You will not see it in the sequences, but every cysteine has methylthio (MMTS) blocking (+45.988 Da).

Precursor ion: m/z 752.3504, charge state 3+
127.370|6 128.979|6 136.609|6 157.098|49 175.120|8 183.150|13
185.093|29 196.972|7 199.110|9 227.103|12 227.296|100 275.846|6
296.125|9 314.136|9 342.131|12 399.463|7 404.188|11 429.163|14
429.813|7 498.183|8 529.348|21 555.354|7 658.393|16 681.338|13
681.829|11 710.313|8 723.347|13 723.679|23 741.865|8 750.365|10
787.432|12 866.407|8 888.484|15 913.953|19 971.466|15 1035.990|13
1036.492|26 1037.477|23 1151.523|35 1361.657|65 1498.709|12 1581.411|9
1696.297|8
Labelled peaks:
175.120 y1 +R
529.348 y5
658.393 y6 +E
787.432 y7 +E
888.484 y8 +T
1037.477 y9 +C
1151.523 y10 +N
1361.657 y12 +PL
681.338 y12^2
1498.709 y13 +H
913.953 y16^2 +SIQ
971.466 y17^2 +D
1035.990 y18^2 +E
723.347 y19^3 +P
185.093 b2 +SP
314.136 b3 +E
429.163 b4 +D
296.125 b3-18
498.183 b5-18
157.098 a2
199.110 int PE-28
227.103 int PE
342.131 int PED
723.679 y19^3 isotope
1036.492 y18^2 isotope
Candidate: SPEDSIQHPLNCTEEGLAIR
Est. probability: 0.99
Calculated monoisotopic mass: 2254.0358 Da; Precursor error: -2.9 ppm; Intensity explained: 67%; Cleavages seen: 13 of 19; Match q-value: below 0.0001; Precursor neutral mass: 2254.029 Da; Order not shown by the fragments: S5-Q7, P9-L10, G16-I19

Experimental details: Organism: Arabidopsis thaliana. Experimental condition: strain: Col-0; material: seedlings, 7-day-old; extract: streptavidin pull-down of biotinylated proteins, on-bead trypsin digest. Protease: trypsin. Instrument used: Orbitrap Exploris 480. Fragmentation used: HCD.